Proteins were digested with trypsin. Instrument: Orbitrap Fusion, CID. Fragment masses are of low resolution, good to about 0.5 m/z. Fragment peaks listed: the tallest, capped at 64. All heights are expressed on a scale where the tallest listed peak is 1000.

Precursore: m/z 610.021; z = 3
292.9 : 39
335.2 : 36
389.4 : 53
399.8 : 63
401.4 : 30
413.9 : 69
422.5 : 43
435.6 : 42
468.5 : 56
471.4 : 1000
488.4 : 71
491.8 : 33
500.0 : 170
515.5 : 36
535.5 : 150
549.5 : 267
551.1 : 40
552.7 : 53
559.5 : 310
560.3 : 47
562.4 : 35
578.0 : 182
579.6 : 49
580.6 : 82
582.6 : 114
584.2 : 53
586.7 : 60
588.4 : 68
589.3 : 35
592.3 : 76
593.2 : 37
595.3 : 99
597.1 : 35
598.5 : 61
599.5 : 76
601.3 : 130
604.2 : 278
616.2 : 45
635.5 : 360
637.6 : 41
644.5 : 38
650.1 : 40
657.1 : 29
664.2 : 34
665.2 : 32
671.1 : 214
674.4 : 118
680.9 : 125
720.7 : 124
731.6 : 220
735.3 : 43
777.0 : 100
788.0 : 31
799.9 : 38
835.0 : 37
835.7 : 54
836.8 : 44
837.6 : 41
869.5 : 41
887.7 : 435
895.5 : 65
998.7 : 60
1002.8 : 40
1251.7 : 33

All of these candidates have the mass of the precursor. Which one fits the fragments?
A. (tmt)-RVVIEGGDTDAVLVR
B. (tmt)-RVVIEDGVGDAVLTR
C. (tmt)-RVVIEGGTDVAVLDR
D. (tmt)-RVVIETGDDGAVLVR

B, peptide (tmt)-RVVIEDGVGDAVLTR. The number of matched b and y ions is 4 for A, 19 for B, 5 for C and 5 for D.

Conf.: 0.99
Assignments: 389.4 is y3+ +LTR; 488.4 is y4+ +V; 559.5 is y5+ +A; 674.4 is y6+ +D; 731.6 is y7+ +G; 887.7 is y9+ +GV; 1002.8 is y10+ +D; 471.4 is b6++; 998.7 is b7+ +G; 500.0 is b7++; 549.5 is b8++ +V; 578.0 is b9++ +G; 635.5 is b10++ +D; 671.1 is b11++ +A; 720.7 is b12++ +V; 777.0 is b13++ +L; 604.2 is precursor-H2O+++